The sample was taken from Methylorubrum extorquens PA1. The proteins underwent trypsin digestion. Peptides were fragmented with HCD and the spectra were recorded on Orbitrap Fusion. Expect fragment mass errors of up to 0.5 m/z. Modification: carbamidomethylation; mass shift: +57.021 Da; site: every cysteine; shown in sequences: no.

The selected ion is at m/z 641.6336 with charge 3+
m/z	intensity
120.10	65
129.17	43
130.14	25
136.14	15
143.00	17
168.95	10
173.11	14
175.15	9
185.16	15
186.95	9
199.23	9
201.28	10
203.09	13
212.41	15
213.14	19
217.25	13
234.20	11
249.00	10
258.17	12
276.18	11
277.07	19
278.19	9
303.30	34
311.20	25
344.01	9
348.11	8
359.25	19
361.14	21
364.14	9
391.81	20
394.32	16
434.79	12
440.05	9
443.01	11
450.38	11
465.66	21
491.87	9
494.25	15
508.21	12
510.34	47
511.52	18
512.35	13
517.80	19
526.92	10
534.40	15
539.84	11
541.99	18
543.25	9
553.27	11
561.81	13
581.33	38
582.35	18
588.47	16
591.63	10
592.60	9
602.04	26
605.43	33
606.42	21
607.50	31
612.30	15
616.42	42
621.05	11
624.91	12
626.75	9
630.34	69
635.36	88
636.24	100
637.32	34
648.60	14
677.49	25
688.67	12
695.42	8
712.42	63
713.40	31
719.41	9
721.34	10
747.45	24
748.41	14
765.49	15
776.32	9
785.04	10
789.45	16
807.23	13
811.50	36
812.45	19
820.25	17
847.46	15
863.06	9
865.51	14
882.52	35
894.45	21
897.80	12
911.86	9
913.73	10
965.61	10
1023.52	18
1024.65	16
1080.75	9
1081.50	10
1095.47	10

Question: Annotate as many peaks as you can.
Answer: y2 at 276.18; y4 at 510.34; y5 at 581.33; y6 at 712.42; y7 at 811.50; y8 at 882.52; b7 at 765.49; y1-H2O at 129.17; y2-H2O at 258.17; y6-NH3 at 695.42; b2-H2O at 213.14; b7-H2O at 747.45; b8-H2O at 894.45; b9-H2O at 1023.52; immonium F at 120.10; immonium Y at 136.14; y4 isotope at 511.52; y5 isotope at 582.35; y6 isotope at 713.40; y7 isotope at 812.45

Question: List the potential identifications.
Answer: ETGGKEYFEAVMASFEK (high)

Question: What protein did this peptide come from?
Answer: Glutamine synthetase (BK022_12005, A0A1S1P797), residues 240 to 256 (shared; other genes: 1).

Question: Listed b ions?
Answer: b7.